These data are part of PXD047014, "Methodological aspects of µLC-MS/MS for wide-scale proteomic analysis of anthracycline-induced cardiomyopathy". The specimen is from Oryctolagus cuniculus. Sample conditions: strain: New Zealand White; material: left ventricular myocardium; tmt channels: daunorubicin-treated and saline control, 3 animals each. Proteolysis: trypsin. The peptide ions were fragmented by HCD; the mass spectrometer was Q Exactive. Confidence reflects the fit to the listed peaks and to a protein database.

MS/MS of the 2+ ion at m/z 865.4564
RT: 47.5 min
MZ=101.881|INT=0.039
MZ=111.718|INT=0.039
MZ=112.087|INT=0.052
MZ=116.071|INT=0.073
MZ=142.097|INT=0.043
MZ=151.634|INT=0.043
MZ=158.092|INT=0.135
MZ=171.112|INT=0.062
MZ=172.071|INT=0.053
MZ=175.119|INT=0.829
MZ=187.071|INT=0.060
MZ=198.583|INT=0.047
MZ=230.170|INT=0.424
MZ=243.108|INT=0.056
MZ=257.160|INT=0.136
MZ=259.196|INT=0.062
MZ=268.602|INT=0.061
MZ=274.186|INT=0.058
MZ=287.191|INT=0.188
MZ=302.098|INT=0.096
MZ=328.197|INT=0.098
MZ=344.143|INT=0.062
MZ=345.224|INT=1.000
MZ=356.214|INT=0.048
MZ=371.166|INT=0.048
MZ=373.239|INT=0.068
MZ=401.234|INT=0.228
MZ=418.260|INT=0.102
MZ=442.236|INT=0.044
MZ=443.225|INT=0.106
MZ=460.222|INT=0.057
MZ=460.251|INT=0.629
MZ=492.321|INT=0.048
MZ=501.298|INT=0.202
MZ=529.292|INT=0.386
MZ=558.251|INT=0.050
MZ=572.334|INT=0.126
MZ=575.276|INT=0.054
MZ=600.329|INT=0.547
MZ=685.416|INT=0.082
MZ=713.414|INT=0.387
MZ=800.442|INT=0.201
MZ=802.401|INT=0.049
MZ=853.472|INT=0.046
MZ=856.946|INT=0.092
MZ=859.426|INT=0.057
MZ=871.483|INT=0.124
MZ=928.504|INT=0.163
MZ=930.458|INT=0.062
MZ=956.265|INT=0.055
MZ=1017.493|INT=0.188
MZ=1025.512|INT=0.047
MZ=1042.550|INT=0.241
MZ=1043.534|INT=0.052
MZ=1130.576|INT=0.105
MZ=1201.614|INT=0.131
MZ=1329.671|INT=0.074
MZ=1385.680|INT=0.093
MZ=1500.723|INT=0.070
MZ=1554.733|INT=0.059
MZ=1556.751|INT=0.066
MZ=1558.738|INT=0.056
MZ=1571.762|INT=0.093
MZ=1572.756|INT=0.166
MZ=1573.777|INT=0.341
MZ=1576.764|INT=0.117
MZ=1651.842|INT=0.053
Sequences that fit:
* [TMT6plex]-GNQALSAGNIDDAVR 99%
Calculated monoisotopic mass: 1728.8958 Da; Protein's organism: Oryctolagus cuniculus; Observed mass: 1728.898 Da
What each peak is: 112.087 -> immonium R-NH3 | 158.092 -> y1-NH3 | 171.112 -> int(AV) | 172.071 -> int(GN) | 175.119 -> y1 | 187.071 -> int(DA) | 230.170 -> tag ion | 243.108 -> int(NQ) | 257.160 -> y2-NH3 | 259.196 -> a1 | 274.186 -> y2 | 287.191 -> b1 | 302.098 -> int(DDA) | 328.197 -> y3-NH3 | 344.143 -> int(IDD) | 345.224 -> y3 | 373.239 -> a2 | 401.234 -> b2 | 442.236 -> y4-H2O | 443.225 -> y4-NH3 | 460.251 -> y4 | 501.298 -> a3 | 529.292 -> b3 | 558.251 -> y5-NH3 | 572.334 -> a4 | 575.276 -> y5 | 600.329 -> b4 | 685.416 -> a5 | 713.414 -> b5 | 800.442 -> b6 | 802.401 -> y7 | 853.472 -> b7-H2O | 856.946 -> parent-NH3++ | 859.426 -> y8 | 871.483 -> b7 | 928.504 -> b8 | 930.458 -> y9 | 1017.493 -> y10 | 1025.512 -> b9-NH3 | 1042.550 -> b9 | 1130.576 -> y11 | 1201.614 -> y12 | 1329.671 -> y13 | 1385.680 -> b12